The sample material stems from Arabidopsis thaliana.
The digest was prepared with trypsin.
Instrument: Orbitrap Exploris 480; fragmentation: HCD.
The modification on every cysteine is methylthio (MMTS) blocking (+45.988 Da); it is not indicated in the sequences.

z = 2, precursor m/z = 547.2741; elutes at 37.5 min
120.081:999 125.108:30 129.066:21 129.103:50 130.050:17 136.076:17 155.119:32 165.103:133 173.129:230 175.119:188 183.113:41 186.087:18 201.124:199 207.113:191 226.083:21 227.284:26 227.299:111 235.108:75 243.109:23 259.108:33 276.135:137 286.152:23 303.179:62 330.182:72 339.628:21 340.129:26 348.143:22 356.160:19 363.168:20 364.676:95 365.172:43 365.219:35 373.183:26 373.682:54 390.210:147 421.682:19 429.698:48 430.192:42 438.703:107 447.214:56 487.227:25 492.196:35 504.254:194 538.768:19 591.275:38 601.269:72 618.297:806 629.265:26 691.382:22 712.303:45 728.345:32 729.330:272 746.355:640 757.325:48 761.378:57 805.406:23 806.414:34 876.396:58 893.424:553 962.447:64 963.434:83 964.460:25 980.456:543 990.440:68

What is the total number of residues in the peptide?
9 amino acid residues.

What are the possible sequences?
LSFQNNSQR - 99%

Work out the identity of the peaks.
{"immonium F": 120.081, "a2+": 173.129, "y1+": 175.119, "b2-H2O+": 183.113, "b2+": 201.124, "internal SF-CO": 207.113, "internal SF": 235.108, "internal QN": 243.109, "internal FQ": 276.135, "y2-NH3+": 286.152, "y2+": 303.179, "b3-H2O+": 330.182, "internal SFQ": 363.168, "y6-H2O++": 364.676, "y6-NH3++": 365.172, "y3-NH3+": 373.183, "y6++": 373.682, "y3+": 390.210, "y7-NH3++": 438.703, "y7++": 447.214, "y4-NH3+": 487.227, "y4+": 504.254, "y5-NH3+": 601.269, "y5+": 618.297, "y6-H2O+": 728.345, "y6-NH3+": 729.330, "y6+": 746.355, "y7-NH3+": 876.396, "y7+": 893.424, "y8-H2O+": 962.447, "y8-NH3+": 963.434, "y8+": 980.456}

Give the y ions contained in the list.
y1, y2, y3, y4, y5, y6, y7 and y8.